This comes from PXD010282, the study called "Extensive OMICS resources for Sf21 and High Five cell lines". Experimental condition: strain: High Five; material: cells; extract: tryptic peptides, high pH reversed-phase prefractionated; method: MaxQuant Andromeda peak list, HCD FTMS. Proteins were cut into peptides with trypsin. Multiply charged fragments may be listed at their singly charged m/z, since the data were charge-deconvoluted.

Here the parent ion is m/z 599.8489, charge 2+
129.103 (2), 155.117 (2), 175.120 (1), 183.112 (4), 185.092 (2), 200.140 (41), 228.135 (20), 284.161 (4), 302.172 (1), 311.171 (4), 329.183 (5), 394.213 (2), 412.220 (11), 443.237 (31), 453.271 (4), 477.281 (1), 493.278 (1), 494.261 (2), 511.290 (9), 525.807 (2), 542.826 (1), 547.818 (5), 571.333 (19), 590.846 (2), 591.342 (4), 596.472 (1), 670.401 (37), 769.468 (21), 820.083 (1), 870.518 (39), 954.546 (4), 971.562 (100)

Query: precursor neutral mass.
M = (m/z − 1.00728) × 2 = 1197.683 Da.

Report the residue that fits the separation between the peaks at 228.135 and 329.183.
A residue mass of 101.048, that of threonine (T), matches the observed gap of 101.048.

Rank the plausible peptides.
- NITTVVKPGNR	0.99

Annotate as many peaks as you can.
y9 971.562
a2 200.140
y8 870.518
y6 670.401
y4 443.237
y7 769.468
b2 228.135
y5 571.333
b4-18 412.220
b5-18 511.290
b3 329.183
b3-18 311.171
TTV-18 internal 284.161
parent-17^2 591.342
y9-17 954.546
parent-18^2 590.846
y9-18^2 477.281
TTV internal 302.172
y1 175.120
y10^2 542.826

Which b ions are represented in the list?
b2 and b3.

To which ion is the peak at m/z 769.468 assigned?
The peak at m/z 769.468 belongs to y7, i.e. the last 7 residues (VVKPGNR), charge 1+.